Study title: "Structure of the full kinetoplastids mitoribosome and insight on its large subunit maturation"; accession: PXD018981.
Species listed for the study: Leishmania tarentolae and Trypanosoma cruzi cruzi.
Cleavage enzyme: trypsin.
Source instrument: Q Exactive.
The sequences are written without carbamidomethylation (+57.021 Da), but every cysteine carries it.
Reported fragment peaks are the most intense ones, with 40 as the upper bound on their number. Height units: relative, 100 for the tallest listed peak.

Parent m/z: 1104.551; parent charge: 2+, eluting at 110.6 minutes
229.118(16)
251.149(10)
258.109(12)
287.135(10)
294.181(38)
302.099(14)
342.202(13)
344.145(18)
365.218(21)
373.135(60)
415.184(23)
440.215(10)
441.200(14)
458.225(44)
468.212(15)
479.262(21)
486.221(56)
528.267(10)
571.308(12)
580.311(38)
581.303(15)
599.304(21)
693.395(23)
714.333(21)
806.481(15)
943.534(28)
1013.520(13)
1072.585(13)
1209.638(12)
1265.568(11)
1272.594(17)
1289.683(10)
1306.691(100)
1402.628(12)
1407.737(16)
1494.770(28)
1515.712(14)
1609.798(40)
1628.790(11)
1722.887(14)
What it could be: {"AADDLLDSTPHEHLLTNAFK": "high"}
Calculated monoisotopic mass: 2207.0859 Da | Share of listed intensity explained: 90% | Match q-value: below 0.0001 | Species: Leishmania tarentolae | Neutral mass: 2207.087 Da | Stretches of unproven order: A1-D3, F19-K20
Annotation: y2 (294.18), y3 (365.22), y4 (479.26), y5 (580.31), y6 (693.40), y7 (806.48), y8 (943.53), y9 (1072.59), y10 (1209.64), y11 (1306.69), y12 (1407.74), y13 (1494.77), y14 (1609.80), y15 (1722.89), b3 (258.11), b4 (373.14), b5 (486.22), b6 (599.30), b7 (714.33), b12 (1265.57), b13 (1402.63), b14 (1515.71), b15 (1628.79), b5-H2O (468.21), a5 (458.23), a6 (571.31), int(DL) (229.12), int(HL) (251.15), int(TNA) (287.14), int(ADD) (302.10), int(DLL) (342.20), int(DDL) (344.15), int(ADDL) (415.18)